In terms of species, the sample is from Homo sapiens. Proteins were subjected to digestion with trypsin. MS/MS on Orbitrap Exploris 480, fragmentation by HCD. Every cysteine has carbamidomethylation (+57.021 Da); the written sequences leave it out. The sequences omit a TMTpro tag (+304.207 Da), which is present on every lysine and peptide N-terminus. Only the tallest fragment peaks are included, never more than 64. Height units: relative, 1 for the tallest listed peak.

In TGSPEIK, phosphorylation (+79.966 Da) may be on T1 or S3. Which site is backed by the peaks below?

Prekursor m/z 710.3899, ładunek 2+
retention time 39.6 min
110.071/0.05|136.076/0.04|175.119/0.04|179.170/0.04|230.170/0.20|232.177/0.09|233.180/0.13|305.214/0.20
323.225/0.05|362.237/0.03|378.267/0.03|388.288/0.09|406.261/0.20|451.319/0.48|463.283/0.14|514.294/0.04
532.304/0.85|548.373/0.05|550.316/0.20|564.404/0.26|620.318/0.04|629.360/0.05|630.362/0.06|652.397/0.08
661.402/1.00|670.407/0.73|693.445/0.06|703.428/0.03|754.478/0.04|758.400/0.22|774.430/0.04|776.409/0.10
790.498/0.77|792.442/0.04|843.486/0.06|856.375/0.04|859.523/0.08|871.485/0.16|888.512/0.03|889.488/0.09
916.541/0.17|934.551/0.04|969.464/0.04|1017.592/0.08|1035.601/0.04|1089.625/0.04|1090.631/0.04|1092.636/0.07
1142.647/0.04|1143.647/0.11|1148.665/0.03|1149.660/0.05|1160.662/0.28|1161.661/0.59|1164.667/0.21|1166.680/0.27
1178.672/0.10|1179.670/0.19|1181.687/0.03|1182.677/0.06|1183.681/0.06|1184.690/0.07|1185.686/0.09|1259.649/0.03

With the modification at S3, the peptide reads TGS[Phospho]PEIK. The fragment evidence, b1 at 406.261 and b2 at 463.283, agrees with S3 but not with T1.

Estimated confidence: 99%
Annotated peaks: 305.214 cleaved tag, 378.267 a1, 406.261 b1, 451.319 y1, 463.283 b2, 532.304 b3-H3PO4, 564.404 y2, 629.360 b4-H3PO4, 661.402 precursor-H3PO4++, 693.445 y3, 758.400 b5-H3PO4, 790.498 y4, 856.375 b5, 859.523 y5-H3PO4, 871.485 b6-H3PO4, 916.541 y6-H3PO4, 969.464 b6